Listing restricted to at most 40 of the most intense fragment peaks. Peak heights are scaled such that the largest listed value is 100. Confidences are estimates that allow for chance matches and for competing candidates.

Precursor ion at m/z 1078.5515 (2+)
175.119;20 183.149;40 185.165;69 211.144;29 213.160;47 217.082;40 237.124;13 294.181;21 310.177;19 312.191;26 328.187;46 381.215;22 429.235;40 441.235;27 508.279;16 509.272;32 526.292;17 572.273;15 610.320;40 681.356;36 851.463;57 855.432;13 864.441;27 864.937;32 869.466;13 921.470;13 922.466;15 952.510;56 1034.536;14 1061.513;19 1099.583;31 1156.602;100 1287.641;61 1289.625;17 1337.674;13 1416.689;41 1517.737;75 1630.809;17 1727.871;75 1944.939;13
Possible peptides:
- VIDTPITEMGFTGLATGAAYK [very high, 99%]
Modified residues: none
Monoisotopic mass: 2155.0871 Da
Intensity explained: 90%
Protein's organism: Ectocarpus siliculosus
Measured neutral mass: 2155.088 Da
Identified fragments: {"183.149": "internal PI-CO", "185.165": "a_2", "211.144": "internal PI", "213.160": "b_2", "217.082": "internal DT", "294.181": "internal TPI-H2O", "310.177": "y_2", "312.191": "internal TPI", "328.187": "b_3", "381.215": "y_3", "429.235": "b_4", "441.235": "internal PITE", "508.279": "b_5-H2O", "509.272": "y_5", "526.292": "b_5", "572.273": "internal PITEM", "610.320": "y_6", "681.356": "y_7", "851.463": "y_9", "855.432": "y_17-H2O^2", "864.441": "y_17^2", "864.937": "y_17^2 13C", "869.466": "b_8", "952.510": "y_10", "1099.583": "y_11", "1156.602": "y_12", "1287.641": "y_13", "1416.689": "y_14", "1517.737": "y_15", "1630.809": "y_16", "1727.871": "y_17"}

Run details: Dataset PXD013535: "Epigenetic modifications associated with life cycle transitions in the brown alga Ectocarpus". Sampled organism(s): Ectocarpus siliculosus. Sample conditions: strain: Ec32; material: histones from isolated nuclei; extract: acid-extracted histones, SDS-PAGE gel band, protease digest. Enzyme used for proteolysis: trypsin. Recorded with HCD fragmentation (instrument: Q Exactive HF-X).